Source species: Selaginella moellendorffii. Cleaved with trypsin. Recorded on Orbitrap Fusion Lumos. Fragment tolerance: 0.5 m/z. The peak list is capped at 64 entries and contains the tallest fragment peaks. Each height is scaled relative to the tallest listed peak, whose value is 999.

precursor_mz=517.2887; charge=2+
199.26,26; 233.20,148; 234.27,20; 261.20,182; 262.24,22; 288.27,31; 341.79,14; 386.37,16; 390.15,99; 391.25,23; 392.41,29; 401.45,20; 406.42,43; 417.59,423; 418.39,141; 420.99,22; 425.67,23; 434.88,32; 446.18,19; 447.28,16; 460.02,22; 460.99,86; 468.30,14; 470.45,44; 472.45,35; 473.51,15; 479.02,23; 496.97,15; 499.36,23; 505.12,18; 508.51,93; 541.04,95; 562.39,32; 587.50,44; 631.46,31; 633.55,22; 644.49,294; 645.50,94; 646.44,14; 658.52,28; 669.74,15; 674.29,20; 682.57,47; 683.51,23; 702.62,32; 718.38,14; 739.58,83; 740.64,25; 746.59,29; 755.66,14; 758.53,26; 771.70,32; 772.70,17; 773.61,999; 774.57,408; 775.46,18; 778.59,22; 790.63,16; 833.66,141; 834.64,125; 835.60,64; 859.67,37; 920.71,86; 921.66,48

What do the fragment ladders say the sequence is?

Precursor m/z 517.2887, charge 2+, neutral mass 1032.563 Da.

In the y series, reading runs from the C-terminus and begins at water plus a proton (19.018):
y2 288.27: +269.25 = a mass that would fit L/I + R
y4 472.45: +184.18 = a mass that would fit A + L/I, or P + S
y5 587.50: +115.05 = D
y6 644.49: +56.99 = G
y7 773.61: +129.12 = E
y8 920.71: +147.10 = F
The whole peptide (MH+) lies 112.86 above the last y ion, matching L/I

b series, read from the N-terminus, beginning at a proton (1.007):
b2 261.20: +260.19 = a mass that would fit E + M, or F + L/I, or L/I + M(+15.99), or P + Y
b3 390.15: +128.95 = E
b5 562.39: +172.24 = a mass that would fit A + T, or D + G
b6 633.55: +71.16 = A
b7 746.59: +113.04 = L/I
b8 859.67: +113.08 = L/I
Remaining mass between the last b ion and MH+ - H2O: 155.89 = R

The match is the peptide IFEGDALLR. Its calculated mass is 1032.560 Da. Note that the steps do not separate L from I.

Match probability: 99%
Interpreted peaks:
- y2, 288.27
- y4, 472.45
- y5, 587.50
- y6, 644.49
- y7, 773.61
- y8, 920.71
- y8^2, 460.99
- b2, 261.20
- b3, 390.15
- b5, 562.39
- b6, 633.55
- b7, 746.59
- b8, 859.67
- a2, 233.20
- precursor-18^2, 508.51
- b3 iso1, 391.25
- y4 iso1, 473.51
- y6 iso1, 645.50
- y7 iso1, 774.57
- y8 iso1, 921.66